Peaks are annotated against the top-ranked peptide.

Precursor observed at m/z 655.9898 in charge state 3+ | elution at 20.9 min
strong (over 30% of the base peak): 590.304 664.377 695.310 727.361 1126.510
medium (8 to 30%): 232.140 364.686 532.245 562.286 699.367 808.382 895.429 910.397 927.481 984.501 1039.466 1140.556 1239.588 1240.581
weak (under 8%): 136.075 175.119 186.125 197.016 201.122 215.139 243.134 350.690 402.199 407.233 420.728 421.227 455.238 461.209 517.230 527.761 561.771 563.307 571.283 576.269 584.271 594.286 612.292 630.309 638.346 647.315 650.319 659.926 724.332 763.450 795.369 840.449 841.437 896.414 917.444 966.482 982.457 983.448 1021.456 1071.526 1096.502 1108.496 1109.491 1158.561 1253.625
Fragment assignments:
- imm. Y, 136.075
- y1, 175.119
- int. IS, 201.122
- y2, 232.140
- b7²⁺, 420.728
- b8-H2O²⁺, 455.238
- y4, 461.209
- b10-NH3²⁺, 527.761
- y5, 532.245
- b5, 590.304
- parent-NH3³⁺, 650.319
- y6, 695.310
- a6, 699.367
- b6, 727.361
- y7, 808.382
- b7, 840.449
- y8, 895.429
- b17²⁺, 896.414
- b8, 927.481
- b9-H2O, 966.482
- y9, 982.457
- b9, 984.501
- y10-H2O, 1021.456
- y10, 1039.466
- b10, 1071.526
- y11-H2O, 1108.496
- y11-NH3, 1109.491
- y11, 1126.510
- b11-H2O, 1140.556
- b11, 1158.561
- y12, 1239.588
- y12 13C, 1240.581
- b12-H2O, 1253.625
Leading candidate: RFQSAHISGSSIYANDGR
Confidence: secure, 99%
Modifications: none
Formula: C83H128N28O28
Theoretical neutral mass: 1964.9453 Da
Share of listed intensity explained: 76%
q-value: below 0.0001
Species: Sordaria macrospora
Precursor neutral mass: 1964.948 Da
Residues whose order the peaks leave open: R1-A5, N15-D16

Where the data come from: Sample origin: Sordaria macrospora. The sample: strain: R19027 (wild type); genotype: wild type; genome: PRJNA391581; material: mycelium; time: 7 days; medium: BMM liquid medium; method: trypsin digestion, pH 8. The protein sample was treated with trypsin for digestion.